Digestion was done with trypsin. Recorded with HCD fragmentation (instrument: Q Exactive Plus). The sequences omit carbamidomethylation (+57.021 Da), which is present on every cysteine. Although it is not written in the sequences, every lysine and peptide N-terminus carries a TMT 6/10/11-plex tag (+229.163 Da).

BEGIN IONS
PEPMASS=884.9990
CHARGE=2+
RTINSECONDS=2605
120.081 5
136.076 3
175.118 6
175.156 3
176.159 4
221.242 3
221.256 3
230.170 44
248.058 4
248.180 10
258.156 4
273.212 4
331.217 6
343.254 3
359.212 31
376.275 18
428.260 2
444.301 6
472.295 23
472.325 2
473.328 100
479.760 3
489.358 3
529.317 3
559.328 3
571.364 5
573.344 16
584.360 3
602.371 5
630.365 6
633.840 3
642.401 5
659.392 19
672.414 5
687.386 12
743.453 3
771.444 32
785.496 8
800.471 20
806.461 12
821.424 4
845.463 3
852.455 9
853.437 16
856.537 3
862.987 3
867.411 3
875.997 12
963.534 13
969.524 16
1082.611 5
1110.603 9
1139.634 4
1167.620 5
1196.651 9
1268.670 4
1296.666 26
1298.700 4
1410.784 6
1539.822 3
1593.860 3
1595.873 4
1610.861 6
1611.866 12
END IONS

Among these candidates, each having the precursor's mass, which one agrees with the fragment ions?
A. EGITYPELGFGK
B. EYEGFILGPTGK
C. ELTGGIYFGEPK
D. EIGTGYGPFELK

Answer: C
Matches among the b and y ions: 6 for A, 3 for B, 20 for C and 10 for D.

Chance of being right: 99%
Fragment assignments: 376.275 y1, 473.328 y2, 602.371 y3, 659.392 y4, 806.461 y5, 969.524 y6, 1082.611 y7, 1139.634 y8, 1196.651 y9, 1410.784 y11, 359.212 b1, 472.295 b2, 573.344 b3, 630.365 b4, 687.386 b5, 800.471 b6, 963.534 b7, 1110.603 b8, 1167.620 b9, 1296.666 b10, 584.360 y3-H2O, 331.217 a1, 444.301 a2, 1268.670 a10, 875.997 precursor-H2O^2+, 120.081 immonium F, 136.076 immonium Y, 230.170 tag ion